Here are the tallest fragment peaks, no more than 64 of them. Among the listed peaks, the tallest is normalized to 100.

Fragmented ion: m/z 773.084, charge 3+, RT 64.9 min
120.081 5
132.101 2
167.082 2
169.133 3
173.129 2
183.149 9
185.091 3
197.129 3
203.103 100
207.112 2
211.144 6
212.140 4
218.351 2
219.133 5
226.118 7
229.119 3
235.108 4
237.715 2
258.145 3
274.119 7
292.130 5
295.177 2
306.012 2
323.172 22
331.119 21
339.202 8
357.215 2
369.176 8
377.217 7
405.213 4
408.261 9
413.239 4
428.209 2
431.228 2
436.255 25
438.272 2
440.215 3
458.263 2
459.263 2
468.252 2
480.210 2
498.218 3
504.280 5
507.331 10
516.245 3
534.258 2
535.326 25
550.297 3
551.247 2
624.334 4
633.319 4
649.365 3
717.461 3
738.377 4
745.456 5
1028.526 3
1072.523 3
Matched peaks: immonium F (120.081); y2-H2O (185.091); y2 (203.103); a2 (207.112); b2 (235.108); int. SGL (258.145); b3-H2O (274.119); b3 (292.130); int. PPQ (323.172); int. PQL (339.202); int. SGLV (357.215); int. PVGD (369.176); a4 (377.217); b4 (405.213); y4 (413.239); int. PPQL (436.255); int. PQLV (438.272); int. PVGDA (440.215); b5 (504.280); int. PPQLV (535.326); b6 (633.319); b11 (1072.523)
Putative IDs:
* FSGLVEPVGDALANPPQLVPLPS: fairly confident
Chemical formula: C107H169N25O32
Share of listed intensity explained: 64%
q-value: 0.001

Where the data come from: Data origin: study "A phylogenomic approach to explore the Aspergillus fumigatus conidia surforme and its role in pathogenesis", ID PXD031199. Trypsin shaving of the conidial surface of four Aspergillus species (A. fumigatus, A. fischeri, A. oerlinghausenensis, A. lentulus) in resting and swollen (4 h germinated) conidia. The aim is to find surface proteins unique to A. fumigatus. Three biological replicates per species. The sample: material: conidial surface peptides (trypsin shaving); medium: potato dextrose agar. Digestion was done with trypsin. MS instrument: Q Exactive HF.